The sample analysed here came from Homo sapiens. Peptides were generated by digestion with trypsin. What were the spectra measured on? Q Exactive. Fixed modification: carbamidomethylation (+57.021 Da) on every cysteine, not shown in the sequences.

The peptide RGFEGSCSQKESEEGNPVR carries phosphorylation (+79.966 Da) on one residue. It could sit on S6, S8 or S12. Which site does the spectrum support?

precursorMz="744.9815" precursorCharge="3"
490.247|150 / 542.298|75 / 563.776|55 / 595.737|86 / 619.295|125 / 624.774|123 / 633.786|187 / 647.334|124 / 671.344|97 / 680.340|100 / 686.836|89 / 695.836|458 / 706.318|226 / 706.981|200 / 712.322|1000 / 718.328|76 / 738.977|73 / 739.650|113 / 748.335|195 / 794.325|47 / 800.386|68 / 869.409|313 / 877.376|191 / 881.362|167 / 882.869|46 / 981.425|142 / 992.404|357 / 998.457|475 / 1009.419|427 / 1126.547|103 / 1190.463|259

So it is S12: RGFEGSCSQKES(ph)EEGNPVR. When tested against b11²⁺ at 633.786, b8 at 881.362 and b9 at 1009.419, the placement at S12 holds and the placement at S8 does not. The ion evidence from b11²⁺ at 633.786, b8 at 881.362 and b9 at 1009.419 matches a modified S12 and not a modification on S6.

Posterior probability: 0.99
Ions assigned: {"712.32": "prec-H3PO4³⁺", "998.46": "y9-H3PO4", "1009.42": "b9", "992.40": "b9-NH3", "869.41": "y8-H3PO4", "633.79": "b11²⁺", "881.36": "b8", "490.25": "b4", "981.43": "a9", "624.77": "b11-H2O²⁺", "1126.55": "y10-H3PO4", "671.34": "y6", "542.30": "y5", "738.98": "prec-H2O³⁺", "800.39": "y7", "563.78": "y10-H3PO4²⁺", "794.33": "b7", "882.87": "b16-H3PO4²⁺"}